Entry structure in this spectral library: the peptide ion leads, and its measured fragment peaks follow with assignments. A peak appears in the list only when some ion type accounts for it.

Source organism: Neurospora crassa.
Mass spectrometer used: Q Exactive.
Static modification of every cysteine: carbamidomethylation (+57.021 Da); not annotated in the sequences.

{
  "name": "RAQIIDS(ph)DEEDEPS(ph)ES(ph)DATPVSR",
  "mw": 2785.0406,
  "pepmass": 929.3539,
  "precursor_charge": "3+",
  "masses": [101.07, 102.06, 175.12, 262.15, 441.29, 458.27, 469.29, 559.32, 582.37, 630.36, 881.46, 1254.56, 1383.60],
  "heights": [121, 198, 655, 204, 183, 999, 205, 229, 193, 164, 131, 137, 164],
  "annotation": ["imm. Q", "imm. E", "y(1)", "y(2)", "a(4)", "y(4)", "b(4)", "y(5)", "b(5)", "y(6)", "b(8)-H3PO4", "b(11)-H3PO4", "b(12)-H3PO4"]
}
How sure: confident, 98%

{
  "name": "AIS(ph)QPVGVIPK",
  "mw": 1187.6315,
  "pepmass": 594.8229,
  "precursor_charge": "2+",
  "masses": [129.10, 130.09, 147.11, 157.13, 185.13, 226.15, 244.17, 254.15, 353.22, 355.23, 357.25, 382.21, 466.31, 709.46],
  "heights": [548, 130, 284, 665, 258, 248, 999, 221, 520, 117, 163, 136, 237, 326],
  "annotation": ["y(1)-H2O", "y(1)-NH3", "y(1)", "a(2)", "b(2)", "y(2)-H2O", "y(2)", "b(3)-H3PO4", "int(PVGV)", "y(7)++", "y(3)", "b(4)-H3PO4", "int(PVGVI)", "y(7)"]
}
How sure: confident, 99%

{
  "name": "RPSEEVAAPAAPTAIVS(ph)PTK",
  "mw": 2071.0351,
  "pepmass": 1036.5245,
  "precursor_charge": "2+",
  "masses": [129.10, 147.11, 169.10, 181.10, 199.11, 240.13, 252.13, 254.16, 270.15, 345.21, 414.24, 513.30, 626.39, 769.39, 812.43, 840.42, 895.53, 987.54, 1008.51, 1051.56, 1079.55, 1134.66, 1348.69, 1433.78, 1461.77, 1629.86],
  "heights": [225, 169, 97, 91, 81, 127, 83, 120, 73, 321, 233, 334, 96, 76, 77, 263, 144, 999, 107, 111, 311, 92, 81, 106, 121, 86],
  "annotation": ["y(1)-H2O", "y(1)", "int(AP)", "int(PT-H2O)", "int(PT)", "int(AAP)", "int(APT-H2O)", "b(2)", "int(APT)", "y(3)", "y(4)-H3PO4", "y(5)-H3PO4", "y(6)-H3PO4", "b(7)", "a(8)", "b(8)", "y(9)-H3PO4", "precursor-H3PO4++", "b(10)", "a(11)", "b(11)", "y(12)-H3PO4", "b(14)", "a(15)", "b(15)", "b(17)-H3PO4"]
}
How sure: confident, 99%